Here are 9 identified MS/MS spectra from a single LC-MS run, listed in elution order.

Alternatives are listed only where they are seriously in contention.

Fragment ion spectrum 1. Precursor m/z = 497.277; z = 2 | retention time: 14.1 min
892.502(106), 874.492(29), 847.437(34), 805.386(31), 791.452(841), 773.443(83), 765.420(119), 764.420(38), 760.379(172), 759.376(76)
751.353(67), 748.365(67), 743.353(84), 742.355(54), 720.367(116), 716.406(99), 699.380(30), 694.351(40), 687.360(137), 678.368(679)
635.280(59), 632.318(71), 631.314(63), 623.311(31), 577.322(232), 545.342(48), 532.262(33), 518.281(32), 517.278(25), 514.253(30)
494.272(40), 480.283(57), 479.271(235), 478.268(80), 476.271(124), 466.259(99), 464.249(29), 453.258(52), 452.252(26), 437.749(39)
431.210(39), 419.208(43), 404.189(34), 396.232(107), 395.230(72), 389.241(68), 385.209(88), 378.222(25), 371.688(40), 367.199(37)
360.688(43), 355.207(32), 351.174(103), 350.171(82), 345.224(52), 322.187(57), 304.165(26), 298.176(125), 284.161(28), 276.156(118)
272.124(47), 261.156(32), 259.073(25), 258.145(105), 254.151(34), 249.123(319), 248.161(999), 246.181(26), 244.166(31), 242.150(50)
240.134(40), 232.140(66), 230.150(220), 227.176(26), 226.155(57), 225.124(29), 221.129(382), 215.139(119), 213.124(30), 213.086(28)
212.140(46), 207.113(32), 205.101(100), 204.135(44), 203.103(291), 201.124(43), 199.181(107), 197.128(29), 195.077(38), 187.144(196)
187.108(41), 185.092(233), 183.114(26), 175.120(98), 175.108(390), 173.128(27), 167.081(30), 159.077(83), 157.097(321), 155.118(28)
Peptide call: TTLTTSIEK
Assignment confidence: 99%
Bond coverage: 8 of 8; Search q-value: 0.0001; Neutral mass: 992.539 Da; Stretches of unproven order: none
Explained peaks:
276.156 → y2
389.241 → y3
476.271 → y4
577.322 → y5
678.368 → y6
791.452 → y7
396.232 → y7 2+
892.502 → y8
203.103 → b2
518.281 → b5
847.437 → b8
258.145 → y2-H2O
773.443 → y7-H2O
874.492 → y8-H2O
437.749 → y8-H2O 2+
185.092 → b2-H2O
298.176 → b3-H2O
175.108 → a2

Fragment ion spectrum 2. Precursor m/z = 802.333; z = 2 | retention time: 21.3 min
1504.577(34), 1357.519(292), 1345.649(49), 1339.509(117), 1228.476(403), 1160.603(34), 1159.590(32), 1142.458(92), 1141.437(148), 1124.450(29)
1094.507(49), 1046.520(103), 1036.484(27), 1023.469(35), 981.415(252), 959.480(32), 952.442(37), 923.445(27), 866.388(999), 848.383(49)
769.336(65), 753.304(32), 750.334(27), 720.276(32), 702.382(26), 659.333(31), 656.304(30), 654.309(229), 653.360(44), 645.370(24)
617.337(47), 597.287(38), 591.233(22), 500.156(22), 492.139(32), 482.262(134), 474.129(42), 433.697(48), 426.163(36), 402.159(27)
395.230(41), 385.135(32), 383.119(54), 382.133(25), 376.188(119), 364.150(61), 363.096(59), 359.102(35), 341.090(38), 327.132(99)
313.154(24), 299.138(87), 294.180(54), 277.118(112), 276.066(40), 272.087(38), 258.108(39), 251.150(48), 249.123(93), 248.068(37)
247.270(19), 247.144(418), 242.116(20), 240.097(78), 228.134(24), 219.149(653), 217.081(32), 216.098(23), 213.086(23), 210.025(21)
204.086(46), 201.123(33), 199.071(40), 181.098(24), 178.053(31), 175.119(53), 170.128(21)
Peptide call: VFESC[+57.0215]DPDGDSTFK
Assignment confidence: 99%
Bond coverage: 12 of 13; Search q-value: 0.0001; Neutral mass: 1602.651 Da; Stretches of unproven order: F13-K14
Explained peaks:
294.180 → y2
395.230 → y3
482.262 → y4
597.287 → y5
654.309 → y6
769.336 → y7
866.388 → y8
433.697 → y8 2+
981.415 → y9
1141.437 → y10
1228.476 → y11
1357.519 → y12
1504.577 → y13
247.144 → b2
376.188 → b3
848.383 → y8-H2O
1339.509 → y12-H2O
219.149 → a2
199.071 → int(ES-H2O)
213.086 → int(DP)
217.081 → int(ES)
248.068 → int(SC[+57.0215])
249.123 → int(TF)
276.066 → int(C[+57.0215]D)
277.118 → int(FE)
363.096 → int(SC[+57.0215]D)
364.150 → int(FES)
385.135 → int(DPDG)
492.139 → int(ESC[+57.0215]D)

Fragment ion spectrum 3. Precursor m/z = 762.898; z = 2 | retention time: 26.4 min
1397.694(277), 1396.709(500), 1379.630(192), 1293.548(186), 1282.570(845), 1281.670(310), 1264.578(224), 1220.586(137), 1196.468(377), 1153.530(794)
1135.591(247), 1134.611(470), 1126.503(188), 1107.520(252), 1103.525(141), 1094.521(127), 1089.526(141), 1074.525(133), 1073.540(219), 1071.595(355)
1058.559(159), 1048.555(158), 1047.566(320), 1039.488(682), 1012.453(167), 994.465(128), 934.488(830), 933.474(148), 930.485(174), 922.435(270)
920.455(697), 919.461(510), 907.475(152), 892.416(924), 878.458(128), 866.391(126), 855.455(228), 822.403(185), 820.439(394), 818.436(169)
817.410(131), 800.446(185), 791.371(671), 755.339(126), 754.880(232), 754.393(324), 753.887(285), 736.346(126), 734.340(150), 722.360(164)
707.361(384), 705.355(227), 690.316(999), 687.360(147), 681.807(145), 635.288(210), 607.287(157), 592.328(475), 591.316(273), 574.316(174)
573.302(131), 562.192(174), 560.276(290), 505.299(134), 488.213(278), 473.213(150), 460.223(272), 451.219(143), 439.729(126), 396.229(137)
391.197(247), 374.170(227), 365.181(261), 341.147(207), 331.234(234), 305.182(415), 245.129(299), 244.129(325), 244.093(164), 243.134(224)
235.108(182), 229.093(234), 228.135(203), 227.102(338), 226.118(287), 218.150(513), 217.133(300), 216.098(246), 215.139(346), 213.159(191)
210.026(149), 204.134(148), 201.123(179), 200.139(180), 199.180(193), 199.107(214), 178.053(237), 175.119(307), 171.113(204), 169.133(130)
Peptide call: KDFSINLDSSISAK
Assignment confidence: 99%
Bond coverage: 12 of 13; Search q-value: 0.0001; Neutral mass: 1523.781 Da; Stretches of unproven order: A13-K14
Explained peaks:
218.150 → y2
305.182 → y3
505.299 → y5
592.328 → y6
707.361 → y7
820.439 → y8
934.488 → y9
1047.566 → y10
1134.611 → y11
1281.670 → y12
1396.709 → y13
244.129 → b2
391.197 → b3
591.316 → b5
705.355 → b6
818.436 → b7
933.474 → b8
1107.520 → b10
200.139 → y2-H2O
201.123 → y2-NH3
574.316 → y6-H2O
226.118 → b2-H2O
227.102 → b2-NH3
374.170 → b3-NH3
460.223 → b4-H2O
573.302 → b5-H2O
687.360 → b6-H2O
800.446 → b7-H2O
1089.526 → b10-H2O
753.887 → p-H2O 2+
754.393 → p-NH3 2+
Likely interfering peptide: FPENFTGC[+57.0215]QDLAK (2+), giving b2 245.129, y3 331.234, b4 488.213, y7 791.371, y8 892.416, y9 1039.488, y10 1153.530, b10 1196.468, y11 1282.570, y12 1379.630

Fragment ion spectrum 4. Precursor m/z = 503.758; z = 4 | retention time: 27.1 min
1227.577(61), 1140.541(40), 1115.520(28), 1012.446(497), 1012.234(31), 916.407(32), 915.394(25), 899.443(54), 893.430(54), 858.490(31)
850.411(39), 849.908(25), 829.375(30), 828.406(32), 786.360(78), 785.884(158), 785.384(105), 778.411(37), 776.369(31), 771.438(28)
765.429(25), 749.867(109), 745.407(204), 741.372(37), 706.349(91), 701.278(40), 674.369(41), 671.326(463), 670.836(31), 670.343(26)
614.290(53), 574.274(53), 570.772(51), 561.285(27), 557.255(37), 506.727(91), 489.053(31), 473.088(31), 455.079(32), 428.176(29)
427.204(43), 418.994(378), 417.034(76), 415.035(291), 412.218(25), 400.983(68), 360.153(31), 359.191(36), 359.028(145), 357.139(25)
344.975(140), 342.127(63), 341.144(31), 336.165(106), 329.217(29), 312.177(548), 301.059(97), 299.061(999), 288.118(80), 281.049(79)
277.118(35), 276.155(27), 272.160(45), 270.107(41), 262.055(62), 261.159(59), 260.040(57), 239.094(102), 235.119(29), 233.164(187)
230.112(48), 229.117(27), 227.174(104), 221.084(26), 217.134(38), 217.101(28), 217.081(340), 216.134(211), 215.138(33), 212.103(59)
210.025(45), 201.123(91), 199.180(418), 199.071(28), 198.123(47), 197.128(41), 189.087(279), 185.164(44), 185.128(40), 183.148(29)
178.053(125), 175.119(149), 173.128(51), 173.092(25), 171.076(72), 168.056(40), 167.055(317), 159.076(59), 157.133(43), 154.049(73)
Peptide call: ILSEASALSKPEDPFDHR
Assignment confidence: 99%
Bond coverage: 15 of 17; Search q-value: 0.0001; Neutral mass: 2011.003 Da; Stretches of unproven order: E12-D13
Explained peaks:
175.119 → y1
312.177 → y2
427.204 → y3
574.274 → y4
671.326 → y5
336.165 → y5 2+
915.394 → y7
1012.446 → y8
506.727 → y8 2+
1140.541 → y9
570.772 → y9 2+
1227.577 → y10
614.290 → y10 2+
670.836 → y11 2+
706.349 → y12 2+
749.867 → y13 2+
785.384 → y14 2+
849.908 → y15 2+
893.430 → y16 2+
227.174 → b2
199.180 → a2
212.103 → int(ASA-H2O)
230.112 → int(ASA)
270.107 → int(SEA-H2O)
272.160 → int(SAL)
288.118 → int(SEA)
329.217 → int(LSK)
342.127 → int(PED)
359.191 → int(SALS)
360.153 → int(DPF)
701.278 → int(PEDPFD)
785.884 → y14 2+ isotope
850.411 → y15 2+ isotope

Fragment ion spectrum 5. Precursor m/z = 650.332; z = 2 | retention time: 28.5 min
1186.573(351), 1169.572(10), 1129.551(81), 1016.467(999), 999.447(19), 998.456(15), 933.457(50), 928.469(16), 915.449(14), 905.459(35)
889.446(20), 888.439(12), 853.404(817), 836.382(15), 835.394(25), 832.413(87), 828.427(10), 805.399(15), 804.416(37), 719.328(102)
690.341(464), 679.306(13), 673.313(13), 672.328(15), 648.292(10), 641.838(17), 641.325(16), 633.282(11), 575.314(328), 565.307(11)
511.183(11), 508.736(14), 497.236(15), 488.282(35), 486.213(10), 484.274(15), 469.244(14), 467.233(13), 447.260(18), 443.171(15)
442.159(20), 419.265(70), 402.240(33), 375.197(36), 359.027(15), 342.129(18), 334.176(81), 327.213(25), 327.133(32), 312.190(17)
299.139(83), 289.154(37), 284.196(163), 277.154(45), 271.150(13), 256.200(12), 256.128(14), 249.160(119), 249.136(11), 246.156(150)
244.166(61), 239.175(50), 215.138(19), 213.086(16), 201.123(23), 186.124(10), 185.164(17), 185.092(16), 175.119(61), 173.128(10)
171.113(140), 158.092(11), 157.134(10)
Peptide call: IGIYYDSIEAR
Assignment confidence: 99%
Bond coverage: 10 of 10; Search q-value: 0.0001; Neutral mass: 1298.649 Da; Stretches of unproven order: none
Explained peaks:
175.119 → y1
246.156 → y2
375.197 → y3
488.282 → y4
575.314 → y5
690.341 → y6
853.404 → y7
1016.467 → y8
508.736 → y8 2+
1129.551 → y9
1186.573 → y10
171.113 → b2
284.196 → b3
447.260 → b4
158.092 → y1-NH3
672.328 → y6-H2O
673.313 → y6-NH3
835.394 → y7-H2O
836.382 → y7-NH3
998.456 → y8-H2O
999.447 → y8-NH3
256.200 → a3
419.265 → a4
641.325 → p-H2O 2+
173.128 → int(SI-CO)
201.123 → int(SI)
249.160 → int(IY-CO)
277.154 → int(IY)
299.139 → int(YY-CO)
327.133 → int(YY)
334.176 → int(GIY)
442.159 → int(YYD)
497.236 → int(GIYY)

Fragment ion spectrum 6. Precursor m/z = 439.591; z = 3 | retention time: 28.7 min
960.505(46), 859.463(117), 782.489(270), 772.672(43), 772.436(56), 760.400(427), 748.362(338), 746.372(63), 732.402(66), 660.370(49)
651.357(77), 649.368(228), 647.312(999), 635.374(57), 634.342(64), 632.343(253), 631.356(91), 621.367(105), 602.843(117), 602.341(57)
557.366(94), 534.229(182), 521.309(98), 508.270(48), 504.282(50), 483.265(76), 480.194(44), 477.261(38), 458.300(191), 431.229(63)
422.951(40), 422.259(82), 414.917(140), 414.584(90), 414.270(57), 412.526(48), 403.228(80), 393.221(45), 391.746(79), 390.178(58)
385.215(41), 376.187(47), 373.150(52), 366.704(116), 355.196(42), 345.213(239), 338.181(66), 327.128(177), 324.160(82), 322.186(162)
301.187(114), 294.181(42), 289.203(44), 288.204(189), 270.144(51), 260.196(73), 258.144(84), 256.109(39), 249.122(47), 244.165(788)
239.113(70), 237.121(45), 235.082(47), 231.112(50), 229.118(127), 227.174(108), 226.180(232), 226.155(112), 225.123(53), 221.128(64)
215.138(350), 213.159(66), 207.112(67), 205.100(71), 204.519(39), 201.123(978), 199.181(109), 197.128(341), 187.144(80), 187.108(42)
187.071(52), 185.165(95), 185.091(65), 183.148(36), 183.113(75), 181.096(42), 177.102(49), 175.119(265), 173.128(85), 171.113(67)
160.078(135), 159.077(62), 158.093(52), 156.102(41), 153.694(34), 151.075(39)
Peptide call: LDRFDLVITPK
Assignment confidence: 99%
Bond coverage: 8 of 10; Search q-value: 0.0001; Neutral mass: 1315.751 Da; Stretches of unproven order: F4-D5, P10-K11
Explained peaks:
244.165 → y2
345.213 → y3
458.300 → y4
557.366 → y5
602.341 → y10 2+
229.118 → b2
385.215 → b3
647.312 → b5
324.160 → b5 2+
760.400 → b6
859.463 → b7
226.155 → y2-H2O
201.123 → a2
732.402 → a6
376.187 → int(FDL)
534.229 → int(DRFD)

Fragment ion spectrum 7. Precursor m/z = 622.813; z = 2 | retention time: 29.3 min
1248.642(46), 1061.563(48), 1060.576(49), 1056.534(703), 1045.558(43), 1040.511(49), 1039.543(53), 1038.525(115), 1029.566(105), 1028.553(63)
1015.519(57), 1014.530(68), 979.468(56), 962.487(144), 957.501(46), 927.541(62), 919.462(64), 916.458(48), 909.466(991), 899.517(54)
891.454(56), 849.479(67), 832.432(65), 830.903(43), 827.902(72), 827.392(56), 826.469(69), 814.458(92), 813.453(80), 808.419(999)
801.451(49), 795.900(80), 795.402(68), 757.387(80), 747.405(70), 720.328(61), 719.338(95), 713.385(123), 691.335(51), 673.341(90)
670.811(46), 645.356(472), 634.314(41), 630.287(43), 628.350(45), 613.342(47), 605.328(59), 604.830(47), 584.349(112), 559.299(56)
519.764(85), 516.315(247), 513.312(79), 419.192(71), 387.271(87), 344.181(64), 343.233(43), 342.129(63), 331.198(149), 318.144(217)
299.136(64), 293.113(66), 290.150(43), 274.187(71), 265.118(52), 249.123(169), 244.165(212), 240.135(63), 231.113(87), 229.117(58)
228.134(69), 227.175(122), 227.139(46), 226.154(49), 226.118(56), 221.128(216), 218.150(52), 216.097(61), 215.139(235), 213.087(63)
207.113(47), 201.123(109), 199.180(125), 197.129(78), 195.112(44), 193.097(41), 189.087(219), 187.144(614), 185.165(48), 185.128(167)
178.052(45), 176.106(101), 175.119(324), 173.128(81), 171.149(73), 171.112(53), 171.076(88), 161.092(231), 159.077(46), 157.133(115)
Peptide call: STFTYEELVR
Assignment confidence: 99%
Bond coverage: 8 of 9; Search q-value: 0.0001; Neutral mass: 1243.611 Da; Stretches of unproven order: S1-T2
Explained peaks:
175.119 → y1
274.187 → y2
387.271 → y3
516.315 → y4
645.356 → y5
808.419 → y6
909.466 → y7
1056.534 → y8
189.087 → b2
891.454 → y7-H2O
1038.525 → y8-H2O
519.764 → y8-H2O 2+
171.076 → b2-H2O
318.144 → b3-H2O
419.192 → b4-H2O
161.092 → a2
221.128 → int(TF-CO)
231.113 → int(TF-H2O)
249.123 → int(TF)
265.118 → int(TY)
293.113 → int(YE)

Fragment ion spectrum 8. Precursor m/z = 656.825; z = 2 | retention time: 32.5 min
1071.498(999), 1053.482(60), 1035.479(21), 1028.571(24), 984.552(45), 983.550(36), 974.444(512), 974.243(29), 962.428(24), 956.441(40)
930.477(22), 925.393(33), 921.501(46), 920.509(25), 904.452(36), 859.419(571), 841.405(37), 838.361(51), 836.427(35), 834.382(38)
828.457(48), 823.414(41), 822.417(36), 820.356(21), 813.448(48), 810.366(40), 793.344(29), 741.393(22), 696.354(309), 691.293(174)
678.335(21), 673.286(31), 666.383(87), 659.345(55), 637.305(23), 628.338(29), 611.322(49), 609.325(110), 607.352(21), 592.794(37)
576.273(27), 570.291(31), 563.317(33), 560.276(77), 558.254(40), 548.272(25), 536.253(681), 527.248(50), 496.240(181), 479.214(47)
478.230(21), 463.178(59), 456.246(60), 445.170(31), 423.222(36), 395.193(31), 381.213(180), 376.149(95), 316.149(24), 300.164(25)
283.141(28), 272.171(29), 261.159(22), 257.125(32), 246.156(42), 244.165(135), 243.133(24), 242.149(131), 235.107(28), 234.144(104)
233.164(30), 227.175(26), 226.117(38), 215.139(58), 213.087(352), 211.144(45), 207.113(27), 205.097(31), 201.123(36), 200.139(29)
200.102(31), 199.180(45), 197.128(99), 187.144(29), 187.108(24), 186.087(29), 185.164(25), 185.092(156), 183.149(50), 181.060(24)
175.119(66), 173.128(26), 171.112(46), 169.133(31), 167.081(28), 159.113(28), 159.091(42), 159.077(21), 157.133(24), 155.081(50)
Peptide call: GALPDYSLDFSK
Assignment confidence: 99%
Bond coverage: 9 of 11; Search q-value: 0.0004; Neutral mass: 1311.635 Da; Stretches of unproven order: G1-A2, S11-K12
Explained peaks:
234.144 → y2
381.213 → y3
496.240 → y4
609.325 → y5
696.354 → y6
859.419 → y7
974.444 → y8
1071.498 → y9
536.253 → y9 2+
592.794 → y10 2+
242.149 → b3
478.230 → y4-H2O
479.214 → y4-NH3
841.405 → y7-H2O
956.441 → y8-H2O
1053.482 → y9-H2O
527.248 → y9-H2O 2+
173.128 → int(SL-CO)
183.149 → int(LP-CO)
185.092 → int(PD-CO)
201.123 → int(SL)
207.113 → int(FS-CO)
211.144 → int(LP)
213.087 → int(PD)
235.107 → int(FS)
316.149 → int(SLD)
376.149 → int(PDY)
463.178 → int(PDYS)
691.293 → int(PDYSLD)

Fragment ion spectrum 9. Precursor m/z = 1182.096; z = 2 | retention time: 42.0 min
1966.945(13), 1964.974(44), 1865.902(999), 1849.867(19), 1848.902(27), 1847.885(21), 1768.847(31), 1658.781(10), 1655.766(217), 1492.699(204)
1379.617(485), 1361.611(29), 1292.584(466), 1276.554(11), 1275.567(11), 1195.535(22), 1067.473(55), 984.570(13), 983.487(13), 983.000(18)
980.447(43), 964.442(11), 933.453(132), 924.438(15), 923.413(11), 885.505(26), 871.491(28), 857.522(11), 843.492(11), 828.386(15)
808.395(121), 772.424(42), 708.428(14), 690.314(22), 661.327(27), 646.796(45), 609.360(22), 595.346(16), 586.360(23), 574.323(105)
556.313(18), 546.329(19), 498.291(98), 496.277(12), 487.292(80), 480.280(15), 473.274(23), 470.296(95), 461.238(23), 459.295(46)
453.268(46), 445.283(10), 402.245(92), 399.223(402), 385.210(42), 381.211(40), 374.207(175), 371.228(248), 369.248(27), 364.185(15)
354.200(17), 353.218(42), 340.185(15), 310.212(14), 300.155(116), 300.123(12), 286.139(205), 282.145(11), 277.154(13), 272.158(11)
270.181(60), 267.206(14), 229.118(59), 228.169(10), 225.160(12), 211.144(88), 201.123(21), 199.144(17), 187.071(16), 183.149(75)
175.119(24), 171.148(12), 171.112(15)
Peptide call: VEGLVPIYISPQSGDFSGDNIR
Assignment confidence: 99%
Bond coverage: 17 of 21; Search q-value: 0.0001; Neutral mass: 2362.177 Da; Stretches of unproven order: V1-E2, S17-D19, N20-I21
Explained peaks:
175.119 → y1
402.245 → y3
661.327 → y6
808.395 → y7
923.413 → y8
980.447 → y9
1067.473 → y10
1195.535 → y11
1292.584 → y12
646.796 → y12 2+
1379.617 → y13
690.314 → y13 2+
1492.699 → y14
1655.766 → y15
828.386 → y15 2+
1768.847 → y16
1865.902 → y17
933.453 → y17 2+
1964.974 → y18
229.118 → b2
286.139 → b3
399.223 → b4
498.291 → b5
595.346 → b6
708.428 → b7
871.491 → b8
984.570 → b9
1275.567 → y12-NH3
1361.611 → y13-H2O
1847.885 → y17-H2O
381.211 → b4-H2O
480.280 → b5-H2O
201.123 → a2
371.228 → a4
470.296 → a5
843.492 → a8
171.112 → int(GL)
183.149 → int(PI-CO)
187.071 → int(EG)
211.144 → int(PI)
270.181 → int(GLV)
277.154 → int(IY)
282.145 → int(EGL-H2O)
300.155 → int(EGL)
310.212 → int(LVP)
364.185 → int(YIS)
374.207 → int(PIY)
461.238 → int(YISP)
473.274 → int(VPIY)
487.292 → int(PIYI)
574.323 → int(PIYIS)
1848.902 → y17-H2O isotope

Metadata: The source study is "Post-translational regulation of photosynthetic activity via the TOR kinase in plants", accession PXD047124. The sample derives from Nicotiana benthamiana. The sample: material: leaf; treatment: biotin labelling; extract: streptavidin enrichment of biotinylated proteins. Protease: trypsin. Fragment spectra were generated by HCD and measured on Q Exactive.